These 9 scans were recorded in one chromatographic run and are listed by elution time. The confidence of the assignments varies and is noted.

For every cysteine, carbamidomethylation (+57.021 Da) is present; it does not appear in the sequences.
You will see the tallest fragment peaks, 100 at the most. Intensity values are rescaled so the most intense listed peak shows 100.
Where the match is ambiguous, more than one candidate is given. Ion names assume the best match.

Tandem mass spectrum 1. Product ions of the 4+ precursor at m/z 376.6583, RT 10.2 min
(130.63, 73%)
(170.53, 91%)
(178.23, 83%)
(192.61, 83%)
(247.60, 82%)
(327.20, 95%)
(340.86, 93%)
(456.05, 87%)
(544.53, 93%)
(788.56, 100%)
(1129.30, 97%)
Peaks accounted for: no ion series assigned
Best candidate: no confident match

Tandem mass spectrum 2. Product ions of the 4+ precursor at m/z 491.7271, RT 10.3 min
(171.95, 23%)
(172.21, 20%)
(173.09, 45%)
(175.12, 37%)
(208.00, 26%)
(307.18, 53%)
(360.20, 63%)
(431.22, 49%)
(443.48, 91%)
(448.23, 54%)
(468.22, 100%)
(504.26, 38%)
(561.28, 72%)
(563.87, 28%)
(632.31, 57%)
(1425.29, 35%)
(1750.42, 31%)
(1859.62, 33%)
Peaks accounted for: {"b2": 173.09, "y1": 175.12, "y3": 360.20, "y5": 504.26, "y6": 561.28, "y7": 632.31}
Best candidate: TAEETKKHT[+79.9663]PEAGGSGQR (prob. 0.75) / TAEET[+79.9663]KKHTPEAGGSGQR (prob. 0.15)
From protein: A-kinase anchor protein 5 (Akap5, D3YVF0) | Taxon: Mus musculus

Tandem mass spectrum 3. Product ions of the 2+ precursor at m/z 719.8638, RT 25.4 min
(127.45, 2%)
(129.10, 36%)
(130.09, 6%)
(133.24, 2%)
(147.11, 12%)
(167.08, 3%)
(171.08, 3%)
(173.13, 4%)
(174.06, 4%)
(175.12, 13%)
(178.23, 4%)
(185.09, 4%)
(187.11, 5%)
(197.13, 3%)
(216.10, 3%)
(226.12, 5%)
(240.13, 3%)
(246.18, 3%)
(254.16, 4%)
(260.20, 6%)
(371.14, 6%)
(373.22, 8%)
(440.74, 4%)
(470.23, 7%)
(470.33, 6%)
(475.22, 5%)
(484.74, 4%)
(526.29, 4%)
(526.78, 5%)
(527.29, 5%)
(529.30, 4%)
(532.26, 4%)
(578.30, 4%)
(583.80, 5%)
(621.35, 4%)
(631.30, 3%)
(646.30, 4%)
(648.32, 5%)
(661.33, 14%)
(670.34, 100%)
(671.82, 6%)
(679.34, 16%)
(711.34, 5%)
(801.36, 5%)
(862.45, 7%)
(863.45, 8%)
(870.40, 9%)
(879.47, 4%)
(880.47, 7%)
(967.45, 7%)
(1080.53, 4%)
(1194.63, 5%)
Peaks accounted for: no ion series assigned
Best candidate: no peptide assigned

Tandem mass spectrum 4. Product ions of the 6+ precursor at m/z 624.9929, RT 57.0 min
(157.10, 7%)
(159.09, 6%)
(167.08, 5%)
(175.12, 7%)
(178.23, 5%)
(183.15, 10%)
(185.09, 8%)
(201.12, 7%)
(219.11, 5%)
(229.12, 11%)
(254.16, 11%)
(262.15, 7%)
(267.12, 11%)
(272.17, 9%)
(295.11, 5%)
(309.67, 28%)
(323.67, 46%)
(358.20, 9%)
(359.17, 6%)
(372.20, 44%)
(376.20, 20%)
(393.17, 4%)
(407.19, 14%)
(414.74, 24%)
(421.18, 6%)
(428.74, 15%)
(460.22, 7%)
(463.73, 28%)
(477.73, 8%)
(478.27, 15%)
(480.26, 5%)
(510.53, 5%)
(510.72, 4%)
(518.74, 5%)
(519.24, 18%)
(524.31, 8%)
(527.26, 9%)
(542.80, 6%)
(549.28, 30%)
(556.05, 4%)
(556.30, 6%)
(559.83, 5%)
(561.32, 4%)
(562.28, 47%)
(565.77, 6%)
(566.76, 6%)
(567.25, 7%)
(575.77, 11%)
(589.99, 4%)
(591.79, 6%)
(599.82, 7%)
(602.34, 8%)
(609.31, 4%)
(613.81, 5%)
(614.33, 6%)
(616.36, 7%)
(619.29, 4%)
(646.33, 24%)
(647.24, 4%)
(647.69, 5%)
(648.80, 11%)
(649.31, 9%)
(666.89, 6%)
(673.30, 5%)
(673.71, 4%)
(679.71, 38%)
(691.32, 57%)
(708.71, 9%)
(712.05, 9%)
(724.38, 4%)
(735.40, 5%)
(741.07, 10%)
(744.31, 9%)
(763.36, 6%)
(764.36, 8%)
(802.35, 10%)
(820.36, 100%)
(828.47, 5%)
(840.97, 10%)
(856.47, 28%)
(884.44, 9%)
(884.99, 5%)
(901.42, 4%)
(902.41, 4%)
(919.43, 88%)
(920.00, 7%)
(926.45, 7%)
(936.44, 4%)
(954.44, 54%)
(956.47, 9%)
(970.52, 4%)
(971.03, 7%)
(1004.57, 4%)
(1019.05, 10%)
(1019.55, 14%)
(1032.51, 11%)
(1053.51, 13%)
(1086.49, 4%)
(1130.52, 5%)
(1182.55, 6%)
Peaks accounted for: {"y1": 175.12, "y2-H2O": 254.16, "y2": 272.17, "y10^2": 524.31, "y11^2": 559.83, "b10^2": 565.77, "y17^3": 589.99, "y12^2": 616.36, "b12-H2O^2": 648.80, "y13^2": 666.89, "y20^3": 679.71, "y21^3": 708.71, "y22^3": 741.07, "y16^2": 840.97, "y18^2": 920.00, "y19^2": 970.52, "y19^2 isotope": 971.03, "y20^2": 1019.05, "y20^2 isotope": 1019.55, "b10": 1130.52}
Best candidate: IAKTPS[+79.9663]PPEEPSPLPSPTASPNHTLAPASPAPVRPR (prob. 0.55) / IAKT[+79.9663]PSPPEEPSPLPSPTASPNHTLAPASPAPVRPR (prob. 0.35)

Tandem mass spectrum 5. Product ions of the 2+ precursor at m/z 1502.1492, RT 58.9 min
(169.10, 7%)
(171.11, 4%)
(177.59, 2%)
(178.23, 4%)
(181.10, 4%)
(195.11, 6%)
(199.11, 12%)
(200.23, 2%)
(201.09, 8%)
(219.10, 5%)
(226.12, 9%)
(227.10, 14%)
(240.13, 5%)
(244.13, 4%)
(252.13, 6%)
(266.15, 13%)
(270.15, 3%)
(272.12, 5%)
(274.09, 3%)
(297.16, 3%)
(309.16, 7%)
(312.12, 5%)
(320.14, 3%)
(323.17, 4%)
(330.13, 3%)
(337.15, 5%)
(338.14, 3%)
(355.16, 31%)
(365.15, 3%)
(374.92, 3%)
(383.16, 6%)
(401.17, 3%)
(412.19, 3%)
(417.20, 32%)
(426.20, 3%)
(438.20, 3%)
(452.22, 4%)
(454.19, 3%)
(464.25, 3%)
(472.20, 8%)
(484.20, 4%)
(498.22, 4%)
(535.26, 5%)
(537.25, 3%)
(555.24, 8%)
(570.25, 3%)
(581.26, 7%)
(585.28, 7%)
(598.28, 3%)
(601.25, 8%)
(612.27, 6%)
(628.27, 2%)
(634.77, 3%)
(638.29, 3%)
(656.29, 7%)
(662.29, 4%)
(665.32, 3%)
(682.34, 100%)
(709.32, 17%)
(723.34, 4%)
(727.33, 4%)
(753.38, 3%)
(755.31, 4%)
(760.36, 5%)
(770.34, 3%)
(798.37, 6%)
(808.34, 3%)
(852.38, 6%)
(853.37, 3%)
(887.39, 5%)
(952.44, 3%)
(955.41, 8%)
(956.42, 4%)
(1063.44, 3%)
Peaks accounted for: {"b2": 201.09, "a3": 244.13, "b3": 272.12, "b4-H2O": 383.16, "b4": 401.17, "b6": 555.24, "b7": 612.27}
Best candidate: AEAEGPGGGGGGLQPRHGDS[+79.9663]M[+15.9949]S[+79.9663]KPVDHVK (prob. 0.60)

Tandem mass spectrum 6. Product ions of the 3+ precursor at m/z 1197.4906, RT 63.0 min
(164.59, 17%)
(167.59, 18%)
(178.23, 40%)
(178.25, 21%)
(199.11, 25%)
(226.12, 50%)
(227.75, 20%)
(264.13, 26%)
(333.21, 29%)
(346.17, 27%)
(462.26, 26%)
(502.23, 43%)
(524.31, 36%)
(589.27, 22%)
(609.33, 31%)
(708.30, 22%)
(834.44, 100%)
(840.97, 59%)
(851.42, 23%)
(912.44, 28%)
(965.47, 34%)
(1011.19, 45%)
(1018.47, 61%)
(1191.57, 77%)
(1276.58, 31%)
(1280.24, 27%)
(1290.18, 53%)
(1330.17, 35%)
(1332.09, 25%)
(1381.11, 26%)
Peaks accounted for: {"y3": 333.21, "y4": 462.26, "int(PQFE)": 502.23, "int(PQFES)": 589.27, "y5": 609.33, "y7": 834.44, "y16^2": 912.44, "y8": 965.47, "y18^2": 1018.47, "y10": 1191.57, "y25-H3PO4^2": 1332.09}
Best candidate: GPSSQEDESGGLEDS[+79.9663]PDRGACSTPEMPQFESVK (prob. 0.70) / GPSSQEDES[+79.9663]GGLEDSPDRGACSTPEMPQFESVK (prob. 0.10)
From protein: Band 4.1-like protein 1 (Epb41l1, Q9Z2H5) | Taxon: Mus musculus

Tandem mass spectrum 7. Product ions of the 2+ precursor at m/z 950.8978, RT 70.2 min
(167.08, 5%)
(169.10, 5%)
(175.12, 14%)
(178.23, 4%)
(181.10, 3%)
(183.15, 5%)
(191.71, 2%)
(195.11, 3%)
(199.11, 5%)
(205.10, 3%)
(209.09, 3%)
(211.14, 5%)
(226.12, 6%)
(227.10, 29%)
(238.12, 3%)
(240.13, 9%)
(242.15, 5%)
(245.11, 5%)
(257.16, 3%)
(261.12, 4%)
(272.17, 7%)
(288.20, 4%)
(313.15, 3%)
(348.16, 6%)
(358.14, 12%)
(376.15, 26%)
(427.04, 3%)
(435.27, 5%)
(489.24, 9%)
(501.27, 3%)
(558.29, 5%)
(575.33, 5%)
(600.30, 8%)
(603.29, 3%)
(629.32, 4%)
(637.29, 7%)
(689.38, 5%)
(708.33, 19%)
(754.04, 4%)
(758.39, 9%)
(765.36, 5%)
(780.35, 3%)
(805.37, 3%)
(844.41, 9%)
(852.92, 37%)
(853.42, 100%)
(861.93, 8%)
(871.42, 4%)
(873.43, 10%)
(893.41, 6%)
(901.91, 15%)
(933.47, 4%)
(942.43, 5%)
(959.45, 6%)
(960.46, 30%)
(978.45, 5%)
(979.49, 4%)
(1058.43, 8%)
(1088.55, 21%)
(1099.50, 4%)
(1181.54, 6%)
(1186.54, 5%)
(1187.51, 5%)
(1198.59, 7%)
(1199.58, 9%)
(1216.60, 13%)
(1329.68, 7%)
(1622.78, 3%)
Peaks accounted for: {"y1": 175.12, "b2-H2O": 227.10, "b2": 245.11, "y2": 288.20, "a3": 348.16, "b3-H2O": 358.14, "b3": 376.15, "y3": 435.27, "b4": 489.24, "y5-H3PO4": 575.33, "y6-H3PO4": 689.38, "prec-H3PO4^2": 901.91, "y9-H3PO4": 1058.43, "y10-H3PO4": 1186.54}
Best candidate: [+42.0106]-TTMLQKS[+79.9663]DSNAS[+79.9663]FLR (prob. 0.60) / [+42.0106]-TTMLQKSDS[+79.9663]NAS[+79.9663]FLR (prob. 0.30)

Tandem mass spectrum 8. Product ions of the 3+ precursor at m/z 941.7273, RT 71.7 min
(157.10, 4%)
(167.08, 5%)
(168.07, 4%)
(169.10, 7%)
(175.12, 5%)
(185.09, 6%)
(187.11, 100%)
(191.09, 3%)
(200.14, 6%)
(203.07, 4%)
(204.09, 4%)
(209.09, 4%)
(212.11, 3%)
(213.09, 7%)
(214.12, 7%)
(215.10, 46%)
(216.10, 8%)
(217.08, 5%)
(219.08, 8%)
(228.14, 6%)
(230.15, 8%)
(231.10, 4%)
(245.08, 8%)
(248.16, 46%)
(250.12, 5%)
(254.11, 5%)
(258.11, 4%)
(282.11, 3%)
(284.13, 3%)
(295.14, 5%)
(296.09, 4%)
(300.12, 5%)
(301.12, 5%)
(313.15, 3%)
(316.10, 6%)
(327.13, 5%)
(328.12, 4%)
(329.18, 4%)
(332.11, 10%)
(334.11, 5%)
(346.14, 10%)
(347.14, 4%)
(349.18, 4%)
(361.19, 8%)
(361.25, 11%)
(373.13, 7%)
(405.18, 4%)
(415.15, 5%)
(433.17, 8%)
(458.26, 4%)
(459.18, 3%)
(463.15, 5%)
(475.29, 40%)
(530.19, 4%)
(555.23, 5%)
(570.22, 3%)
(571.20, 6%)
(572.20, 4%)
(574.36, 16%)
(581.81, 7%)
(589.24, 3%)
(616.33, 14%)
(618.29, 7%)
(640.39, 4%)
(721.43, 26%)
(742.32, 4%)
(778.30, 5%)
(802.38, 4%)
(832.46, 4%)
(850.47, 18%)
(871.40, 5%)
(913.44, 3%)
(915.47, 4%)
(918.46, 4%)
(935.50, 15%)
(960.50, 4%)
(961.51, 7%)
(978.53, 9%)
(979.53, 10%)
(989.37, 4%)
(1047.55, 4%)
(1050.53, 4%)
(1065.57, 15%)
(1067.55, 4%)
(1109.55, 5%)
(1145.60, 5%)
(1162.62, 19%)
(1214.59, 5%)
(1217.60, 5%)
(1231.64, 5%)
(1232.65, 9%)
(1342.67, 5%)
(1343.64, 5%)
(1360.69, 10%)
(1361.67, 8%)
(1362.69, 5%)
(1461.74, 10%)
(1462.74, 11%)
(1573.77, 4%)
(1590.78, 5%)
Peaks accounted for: {"int(PS-CO)": 157.10, "int(PS-H2O)": 167.08, "int(PS)": 185.09, "a2": 187.11, "int(MS-CO)": 191.09, "int(NI-CO)": 200.14, "int(SD)": 203.07, "int(ET-H2O)": 213.09, "int(VN)": 214.12, "b2": 215.10, "int(DE-CO)": 217.08, "int(MS)": 219.08, "int(NI)": 228.14, "y2-H2O": 230.15, "int(ET)": 231.10, "int(DE)": 245.08, "y2": 248.16, "int(QE)": 258.11, "int(PSQ-H2O)": 295.14, "int(PSQ)": 313.15, "int(MSD-H2O)": 316.10, "int(NIT)": 329.18, "int(SDE)": 332.11, "int(MSD)": 334.11, "b3": 346.14, "int(FVN)": 361.19, "y3": 361.25, "int(QEF)": 405.18, "y4-NH3": 458.26, "int(ETNN)": 459.18, "y4": 475.29, "y5": 574.36, "y10^2": 581.81, "y11-H3PO4^2": 616.33, "y6": 721.43, "b7": 778.30, "y7-H2O": 832.46, "y7": 850.47, "y8-NH3": 961.51, "y8": 978.53, "y8 isotope": 979.53, "y9-H2O": 1047.55, "y9": 1065.57, "y10-NH3": 1145.60, "y10": 1162.62, "y11-H3PO4": 1231.64, "y12-H3PO4": 1360.69, "y13-H3PO4": 1461.74, "y13-H3PO4 isotope": 1462.74, "y14-H3PO4": 1590.78}
Best candidate: DVMSDETNNEETES[+79.9663]PSQEFVNITK (prob. 0.99)
Elemental formula: C112H176N29O52PS | Mass error: +4.4 ppm | Share of listed intensity explained: 70% | Bonds covered: 12 of 23 | From protein: Microtubule-associated protein 1B (Map1b, P14873) | Taxon: Mus musculus

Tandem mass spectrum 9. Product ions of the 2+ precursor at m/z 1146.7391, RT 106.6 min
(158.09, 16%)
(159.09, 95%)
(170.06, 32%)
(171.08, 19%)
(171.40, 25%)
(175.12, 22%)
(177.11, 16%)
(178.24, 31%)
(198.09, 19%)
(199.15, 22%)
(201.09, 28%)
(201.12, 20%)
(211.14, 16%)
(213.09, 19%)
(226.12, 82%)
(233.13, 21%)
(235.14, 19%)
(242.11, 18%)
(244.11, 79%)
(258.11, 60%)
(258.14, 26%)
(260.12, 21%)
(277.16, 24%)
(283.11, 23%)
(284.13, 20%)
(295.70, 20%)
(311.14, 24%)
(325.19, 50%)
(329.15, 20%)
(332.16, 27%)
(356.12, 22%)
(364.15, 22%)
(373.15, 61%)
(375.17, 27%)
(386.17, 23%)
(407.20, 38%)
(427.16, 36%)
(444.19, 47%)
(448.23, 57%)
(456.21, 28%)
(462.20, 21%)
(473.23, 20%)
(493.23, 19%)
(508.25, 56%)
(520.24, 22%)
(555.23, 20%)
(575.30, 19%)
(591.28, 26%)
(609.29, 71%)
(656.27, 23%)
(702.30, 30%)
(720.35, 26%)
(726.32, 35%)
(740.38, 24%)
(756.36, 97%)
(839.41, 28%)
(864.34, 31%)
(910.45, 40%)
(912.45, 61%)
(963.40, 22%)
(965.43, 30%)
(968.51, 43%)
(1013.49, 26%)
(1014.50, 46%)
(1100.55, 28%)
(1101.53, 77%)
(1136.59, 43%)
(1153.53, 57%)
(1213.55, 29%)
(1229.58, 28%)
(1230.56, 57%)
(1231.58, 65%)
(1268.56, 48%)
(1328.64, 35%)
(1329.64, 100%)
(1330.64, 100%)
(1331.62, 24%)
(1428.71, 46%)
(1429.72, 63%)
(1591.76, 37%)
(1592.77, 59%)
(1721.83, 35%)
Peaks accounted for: no ion series assigned
Best candidate: no reliable match
A peptide near this m/z would explain some peaks: WGEAGAEYVVESTGVFTTMEK, charge 2, m/z 1146.03; its peaks: b2 244.11, b3 373.15, y3 407.20, b4 444.19, y4 508.25, y5 609.29, y6 756.36, y8 912.45, y12 1328.64

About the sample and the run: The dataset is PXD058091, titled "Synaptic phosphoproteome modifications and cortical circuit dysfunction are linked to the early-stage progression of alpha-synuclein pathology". Sample: Mus musculus. Recorded for this sample: strain: C57; material: sensorimotor cortex homogenate; treatment: monomeric alpha-synuclein (control); time: 3 months post-injection; extract: phosphopeptide enrichment (PolyMAC). Cleaved with trypsin. Spectra were acquired by HCD fragmentation; the instrument was Orbitrap Fusion Lumos.